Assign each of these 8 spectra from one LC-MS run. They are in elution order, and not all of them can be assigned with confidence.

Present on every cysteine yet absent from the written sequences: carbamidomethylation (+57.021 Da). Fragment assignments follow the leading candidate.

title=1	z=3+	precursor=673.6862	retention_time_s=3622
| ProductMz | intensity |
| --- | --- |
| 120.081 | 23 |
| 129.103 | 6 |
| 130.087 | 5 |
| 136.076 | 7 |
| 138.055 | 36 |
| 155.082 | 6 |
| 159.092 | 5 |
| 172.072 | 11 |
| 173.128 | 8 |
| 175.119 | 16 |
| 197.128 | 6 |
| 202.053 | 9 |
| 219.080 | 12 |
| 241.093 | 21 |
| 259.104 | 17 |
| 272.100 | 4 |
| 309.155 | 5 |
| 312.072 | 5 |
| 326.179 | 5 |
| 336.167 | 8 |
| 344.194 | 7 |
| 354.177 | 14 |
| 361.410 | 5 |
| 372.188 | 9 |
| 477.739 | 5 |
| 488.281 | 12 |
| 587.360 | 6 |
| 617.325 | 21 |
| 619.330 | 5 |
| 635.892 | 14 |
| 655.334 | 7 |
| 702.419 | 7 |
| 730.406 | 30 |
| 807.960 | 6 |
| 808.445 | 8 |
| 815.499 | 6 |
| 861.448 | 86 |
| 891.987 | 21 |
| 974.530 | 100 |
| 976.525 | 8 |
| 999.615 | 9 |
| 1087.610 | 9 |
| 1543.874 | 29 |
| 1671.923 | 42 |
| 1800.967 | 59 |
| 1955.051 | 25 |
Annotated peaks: [(175.12, "y1 +R"), (702.42, "y6"), (815.50, "y7 +I"), (999.62, "y9 +AL"), (635.89, "y11 2+ +EK[Methyl]"), (1543.87, "y14 +GTD"), (807.96, "y15 2+ +A"), (1671.92, "y16 +G"), (1800.97, "y17 +E"), (219.08, "b2 +AM[Oxidation]"), (891.99, "y17-H2O 2+"), (155.08, "b2-CH4SO")]
Likeliest peptide: AM[Oxidation]EGAGTDEK[Methyl]ALIEILATR 0.70; AM[Oxidation]EGAGTDE[Methyl]KALIEILATR 0.20
The fragments leave the site open.
Measured neutral mass: 2018.037 Da

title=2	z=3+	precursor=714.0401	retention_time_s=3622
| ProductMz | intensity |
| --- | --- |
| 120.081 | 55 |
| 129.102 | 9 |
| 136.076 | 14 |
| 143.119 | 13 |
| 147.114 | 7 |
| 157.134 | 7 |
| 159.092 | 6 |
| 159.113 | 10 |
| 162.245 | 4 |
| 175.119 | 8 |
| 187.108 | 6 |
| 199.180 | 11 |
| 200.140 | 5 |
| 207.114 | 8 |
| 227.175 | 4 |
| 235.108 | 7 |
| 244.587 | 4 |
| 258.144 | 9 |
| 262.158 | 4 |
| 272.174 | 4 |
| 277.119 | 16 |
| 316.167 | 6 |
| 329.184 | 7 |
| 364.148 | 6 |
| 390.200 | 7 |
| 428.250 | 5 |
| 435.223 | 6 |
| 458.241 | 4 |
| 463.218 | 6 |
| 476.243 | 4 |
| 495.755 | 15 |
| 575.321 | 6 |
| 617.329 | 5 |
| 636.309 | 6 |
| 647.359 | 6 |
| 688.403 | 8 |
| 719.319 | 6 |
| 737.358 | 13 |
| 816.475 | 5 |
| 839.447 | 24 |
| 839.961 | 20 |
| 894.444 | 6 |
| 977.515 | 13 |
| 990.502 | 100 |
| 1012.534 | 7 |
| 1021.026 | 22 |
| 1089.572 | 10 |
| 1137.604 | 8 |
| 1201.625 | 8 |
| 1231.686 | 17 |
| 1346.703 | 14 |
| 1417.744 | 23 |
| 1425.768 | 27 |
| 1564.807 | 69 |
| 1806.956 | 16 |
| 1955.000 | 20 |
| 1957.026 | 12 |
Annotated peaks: [(175.12, "y1 +R"), (636.31, "y5"), (737.36, "y6 +T"), (1231.69, "y10"), (1346.70, "y11 +D"), (1417.74, "y12 +A"), (1564.81, "y13 +F"), (839.45, "y14 2+ +L"), (1806.96, "y15 +E"), (977.52, "y16 2+ +F"), (1021.03, "y17 2+ +S"), (187.11, "b2 +VS"), (463.22, "b4 +FE"), (617.33, "b11 2+"), (316.17, "b3-H2O"), (159.11, "a2"), (435.22, "a4"), (207.11, "internal-SF-CO"), (235.11, "internal-SF"), (277.12, "internal-FE"), (364.15, "internal-SFE"), (390.20, "internal-FEL"), (120.08, "Imm-F"), (143.12, "Imm-K(ac)")]
Likeliest peptide: VSFELFADKVPK[Acetyl]TAENFR 0.75; VSFELFADK[Acetyl]VPKTAENFR 0.10
The fragments leave the site open.
Measured neutral mass: 2139.098 Da

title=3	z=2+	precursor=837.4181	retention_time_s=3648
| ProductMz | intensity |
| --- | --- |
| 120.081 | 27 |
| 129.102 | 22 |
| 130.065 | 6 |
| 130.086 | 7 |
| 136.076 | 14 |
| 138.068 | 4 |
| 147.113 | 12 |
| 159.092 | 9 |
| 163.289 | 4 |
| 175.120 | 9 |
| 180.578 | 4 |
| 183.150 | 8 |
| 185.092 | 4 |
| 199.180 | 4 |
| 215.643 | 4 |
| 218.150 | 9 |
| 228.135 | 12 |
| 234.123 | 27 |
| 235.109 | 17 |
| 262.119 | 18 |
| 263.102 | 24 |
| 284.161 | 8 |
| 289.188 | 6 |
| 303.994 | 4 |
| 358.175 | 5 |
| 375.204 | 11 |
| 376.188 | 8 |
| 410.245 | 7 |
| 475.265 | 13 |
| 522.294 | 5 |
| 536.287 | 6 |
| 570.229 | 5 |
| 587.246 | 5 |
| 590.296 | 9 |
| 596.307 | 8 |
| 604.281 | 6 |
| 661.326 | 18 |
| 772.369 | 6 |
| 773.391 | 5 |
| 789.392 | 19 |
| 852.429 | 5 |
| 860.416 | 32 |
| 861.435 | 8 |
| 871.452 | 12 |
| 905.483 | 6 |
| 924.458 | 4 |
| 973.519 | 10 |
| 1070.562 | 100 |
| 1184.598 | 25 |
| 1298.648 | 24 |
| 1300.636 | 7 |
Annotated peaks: [(147.11, "y1 +K"), (218.15, "y2 +A"), (289.19, "y3 +A"), (475.27, "y4 +W"), (590.30, "y5 +D"), (661.33, "y6 +A"), (789.39, "y7 +Q"), (860.42, "y8 +A"), (973.52, "y9 +L"), (1070.56, "y10 +P"), (1184.60, "y11 +N"), (1298.65, "y12 +N"), (263.10, "b2 +N[Deamidated]F"), (376.19, "b3 +I"), (604.28, "b5 +NN"), (129.10, "y1-H2O"), (130.09, "y1-NH3"), (772.37, "y7-NH3"), (358.18, "b3-H2O"), (587.25, "b5-NH3"), (235.11, "a2"), (228.14, "internal-IN"), (375.20, "internal-FIN"), (596.31, "internal-PLAQAD"), (120.08, "Imm-F"), (159.09, "Imm-W")]
Likeliest peptide: N[Deamidated]FINNPLAQADWAAK 0.95
Modified residues: deamidation on N1
Error: +0.4 ppm
Cleavages seen: 13 of 14
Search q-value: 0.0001
Measured neutral mass: 1672.822 Da

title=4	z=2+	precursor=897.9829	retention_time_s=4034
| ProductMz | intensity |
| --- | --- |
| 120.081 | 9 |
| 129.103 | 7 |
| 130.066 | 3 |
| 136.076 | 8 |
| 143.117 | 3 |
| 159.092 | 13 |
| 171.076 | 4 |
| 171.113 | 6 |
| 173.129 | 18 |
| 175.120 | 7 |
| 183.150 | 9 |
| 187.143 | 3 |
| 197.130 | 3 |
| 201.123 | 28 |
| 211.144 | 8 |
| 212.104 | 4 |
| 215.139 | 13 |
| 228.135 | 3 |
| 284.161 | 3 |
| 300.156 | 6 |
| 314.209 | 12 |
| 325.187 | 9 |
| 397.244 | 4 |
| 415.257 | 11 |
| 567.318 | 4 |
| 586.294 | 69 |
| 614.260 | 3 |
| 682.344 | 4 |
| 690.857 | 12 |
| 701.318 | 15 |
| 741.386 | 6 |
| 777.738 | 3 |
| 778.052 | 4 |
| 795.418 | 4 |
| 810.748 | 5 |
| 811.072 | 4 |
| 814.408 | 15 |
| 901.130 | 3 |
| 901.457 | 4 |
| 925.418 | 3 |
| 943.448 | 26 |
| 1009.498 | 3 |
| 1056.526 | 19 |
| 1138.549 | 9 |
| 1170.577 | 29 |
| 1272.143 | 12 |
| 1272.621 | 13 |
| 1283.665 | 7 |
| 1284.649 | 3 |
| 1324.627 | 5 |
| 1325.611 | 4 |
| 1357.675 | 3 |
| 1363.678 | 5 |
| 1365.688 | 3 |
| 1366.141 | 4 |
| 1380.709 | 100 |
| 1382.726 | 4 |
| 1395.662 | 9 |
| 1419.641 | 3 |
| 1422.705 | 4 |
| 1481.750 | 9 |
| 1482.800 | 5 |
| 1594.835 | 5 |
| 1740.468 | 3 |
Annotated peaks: [(175.12, "y1 +R"), (586.29, "y5"), (701.32, "y6 +D"), (814.41, "y7 +I"), (943.45, "y8 +E"), (1056.53, "y9 +L"), (1170.58, "y10 +N"), (1283.67, "y11 +L"), (1380.71, "y12 +P"), (690.86, "y12 2+"), (1481.75, "y13 +T"), (741.39, "y13 2+"), (1594.84, "y14 +L"), (201.12, "b2 +SL"), (314.21, "b3 +L"), (415.26, "b4 +T"), (1363.68, "y12-NH3"), (682.34, "y12-NH3 2+"), (397.24, "b4-H2O"), (173.13, "a2"), (183.15, "internal-PL-CO"), (187.14, "internal-LT-CO"), (197.13, "internal-LT-H2O"), (211.14, "internal-PL"), (212.10, "internal-PN"), (215.14, "internal-LT"), (228.14, "internal-LN"), (325.19, "internal-PLN")]
Likeliest peptide: SLLTPLNLEIDPNAQ[Deamidated]R 0.50; SLLTPLNLEIDPN[Deamidated]AQR 0.45
The fragments leave the site open.
Measured neutral mass: 1793.951 Da

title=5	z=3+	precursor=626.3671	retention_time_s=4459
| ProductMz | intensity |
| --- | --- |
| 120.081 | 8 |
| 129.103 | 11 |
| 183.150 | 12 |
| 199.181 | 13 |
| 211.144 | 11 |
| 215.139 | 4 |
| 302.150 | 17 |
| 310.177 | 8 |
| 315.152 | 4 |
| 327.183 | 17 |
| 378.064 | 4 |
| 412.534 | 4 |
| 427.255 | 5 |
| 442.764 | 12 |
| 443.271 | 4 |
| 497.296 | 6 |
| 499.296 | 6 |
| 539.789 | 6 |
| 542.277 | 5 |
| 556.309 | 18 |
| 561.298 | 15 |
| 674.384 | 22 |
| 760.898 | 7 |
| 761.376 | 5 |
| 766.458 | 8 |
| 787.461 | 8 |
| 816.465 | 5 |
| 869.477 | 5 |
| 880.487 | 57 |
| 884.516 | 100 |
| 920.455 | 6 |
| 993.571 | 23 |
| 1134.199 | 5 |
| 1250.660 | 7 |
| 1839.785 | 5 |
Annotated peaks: [(561.30, "y5"), (674.38, "y6 +L"), (787.46, "y7 +L"), (884.52, "y8 +P"), (442.76, "y8 2+"), (499.30, "b5"), (556.31, "b6 +G"), (327.18, "b7 2+ +P"), (880.49, "b9 +LN"), (993.57, "b10 +I"), (497.30, "b10 2+"), (183.15, "internal-PL-CO"), (211.14, "internal-PL")]
Likeliest peptide: KE[Methyl]GGLGPLNIPLLADVTR 0.60; K[Methyl]EGGLGPLNIPLLADVTR 0.25
The fragments leave the site open.
Measured neutral mass: 1876.079 Da

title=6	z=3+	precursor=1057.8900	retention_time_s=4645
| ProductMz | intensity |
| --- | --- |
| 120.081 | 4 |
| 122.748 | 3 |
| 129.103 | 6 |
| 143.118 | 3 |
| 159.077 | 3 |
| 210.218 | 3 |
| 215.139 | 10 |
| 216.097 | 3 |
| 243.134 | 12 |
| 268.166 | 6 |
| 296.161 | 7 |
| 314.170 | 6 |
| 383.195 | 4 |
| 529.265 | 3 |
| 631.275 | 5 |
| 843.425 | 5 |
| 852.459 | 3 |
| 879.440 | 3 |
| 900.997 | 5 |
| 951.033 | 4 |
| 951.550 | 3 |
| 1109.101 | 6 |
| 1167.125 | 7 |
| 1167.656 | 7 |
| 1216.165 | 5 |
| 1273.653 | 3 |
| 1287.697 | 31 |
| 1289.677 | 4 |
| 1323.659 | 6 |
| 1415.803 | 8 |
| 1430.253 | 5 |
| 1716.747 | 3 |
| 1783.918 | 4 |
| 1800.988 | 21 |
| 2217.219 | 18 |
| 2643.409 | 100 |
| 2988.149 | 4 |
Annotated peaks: [(1287.70, "y11"), (1415.80, "y12 +K"), (1800.99, "y17"), (901.00, "y17 2+"), (2217.22, "y21"), (1216.17, "y23 2+ +VD"), (2643.41, "y25 +PD"), (243.13, "b2 +EL"), (314.17, "b3 +A"), (529.27, "b5 +SQ"), (296.16, "b3-H2O"), (383.20, "b4-H2O"), (215.14, "a2"), (159.08, "internal-AS"), (216.10, "internal-SQ"), (631.28, "internal-PDVDGF"), (120.08, "Imm-F")]
Likeliest peptide: ELASQPDVDGFLVGGASLKPEFVDIINAK[Methyl]Q 0.25; ELASQPDVDGFLVGGASLKPE[Methyl]FVDIINAKQ 0.05; ELASQPDVDGFLVGGASLKPEFVD[Methyl]IINAKQ 0.05
The fragments leave the site open.
Measured neutral mass: 3170.648 Da

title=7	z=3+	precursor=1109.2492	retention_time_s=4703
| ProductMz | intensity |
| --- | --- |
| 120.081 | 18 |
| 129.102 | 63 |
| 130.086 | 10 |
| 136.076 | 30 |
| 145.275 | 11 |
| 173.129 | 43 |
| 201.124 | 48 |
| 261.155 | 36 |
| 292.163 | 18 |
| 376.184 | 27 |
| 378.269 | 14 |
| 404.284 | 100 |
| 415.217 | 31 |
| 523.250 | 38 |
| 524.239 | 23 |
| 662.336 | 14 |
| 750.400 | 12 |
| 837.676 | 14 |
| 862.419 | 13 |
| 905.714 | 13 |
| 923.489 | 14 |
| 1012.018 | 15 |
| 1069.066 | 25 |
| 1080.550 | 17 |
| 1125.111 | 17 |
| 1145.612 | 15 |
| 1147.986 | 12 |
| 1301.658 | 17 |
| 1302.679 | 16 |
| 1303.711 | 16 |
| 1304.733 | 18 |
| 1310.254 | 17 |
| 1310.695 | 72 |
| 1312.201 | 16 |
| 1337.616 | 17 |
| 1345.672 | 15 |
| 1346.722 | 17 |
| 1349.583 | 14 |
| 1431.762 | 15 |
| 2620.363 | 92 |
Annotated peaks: [(261.16, "y2 +NK"), (376.18, "y3 +D"), (523.25, "y4 +F"), (1303.71, "y11"), (1431.76, "y12 +Q"), (2620.36, "y22"), (1310.70, "y22 2+"), (201.12, "b2 +SI"), (415.22, "b4 +VD"), (1012.02, "b17 2+"), (1125.11, "b19 2+ +LI"), (129.10, "y1-H2O"), (130.09, "y1-NH3"), (1301.66, "y22-H2O 2+"), (173.13, "a2"), (292.16, "internal-YK"), (120.08, "Imm-F"), (136.08, "Imm-Y")]
Likeliest peptide: SIVDYKPN[Deamidated]LDLLEQQHQLIQEALIFDNK 0.35; SIVDYKPNLDLLEQ[Deamidated]QHQLIQEALIFDNK 0.20; SIVDYKPNLDLLEQQ[Deamidated]HQLIQEALIFDNK 0.20; SIVDYKPNLDLLEQQHQ[Deamidated]LIQEALIFDNK 0.05
The fragments leave the site open.
Measured neutral mass: 3324.726 Da

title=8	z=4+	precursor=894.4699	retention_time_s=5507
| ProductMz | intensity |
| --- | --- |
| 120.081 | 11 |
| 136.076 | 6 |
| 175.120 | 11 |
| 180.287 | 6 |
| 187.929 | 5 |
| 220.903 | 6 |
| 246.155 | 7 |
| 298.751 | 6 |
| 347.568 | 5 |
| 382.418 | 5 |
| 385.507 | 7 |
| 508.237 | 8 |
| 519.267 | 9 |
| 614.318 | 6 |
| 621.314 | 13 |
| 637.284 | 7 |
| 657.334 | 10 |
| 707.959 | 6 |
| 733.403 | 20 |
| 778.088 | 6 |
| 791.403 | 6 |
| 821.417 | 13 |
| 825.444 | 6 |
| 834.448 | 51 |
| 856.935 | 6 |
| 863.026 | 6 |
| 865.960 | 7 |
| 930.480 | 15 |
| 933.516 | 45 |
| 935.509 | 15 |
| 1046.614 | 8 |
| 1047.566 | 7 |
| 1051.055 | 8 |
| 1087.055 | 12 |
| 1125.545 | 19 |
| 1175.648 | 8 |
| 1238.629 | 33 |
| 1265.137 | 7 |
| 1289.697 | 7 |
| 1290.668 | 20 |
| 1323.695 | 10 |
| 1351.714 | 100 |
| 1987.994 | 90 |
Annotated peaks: [(175.12, "y1 +R"), (246.16, "y2 +A"), (519.27, "y4 +CL"), (733.40, "y6 +LT"), (834.45, "y7 +T"), (933.52, "y8 +V"), (1046.61, "y9 +L"), (1175.65, "y10 +E"), (1290.67, "y11 +N[Deamidated]"), (1125.55, "b10"), (1238.63, "b11 +L"), (1351.71, "b12 +L"), (1987.99, "b18"), (1051.06, "b19 2+ +L"), (1265.14, "b23 2+"), (856.94, "b16-NH3 2+"), (508.24, "internal-PPPSE"), (637.28, "internal-PPPSEE"), (120.08, "Imm-F")]
Likeliest peptide: SGNTFRPEVHLLPPPSEELALN[Deamidated]ELVTLTCLAR 0.35
Measured neutral mass: 3573.850 Da

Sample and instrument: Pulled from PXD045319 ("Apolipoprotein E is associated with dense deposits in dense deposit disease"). Derived from Homo sapiens. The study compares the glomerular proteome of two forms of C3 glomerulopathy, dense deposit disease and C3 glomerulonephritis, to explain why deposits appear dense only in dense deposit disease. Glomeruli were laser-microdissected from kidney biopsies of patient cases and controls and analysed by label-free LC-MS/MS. Sample details: material: laser-microdissected glomeruli (FFPE kidney biopsy). Digestion protease: trypsin.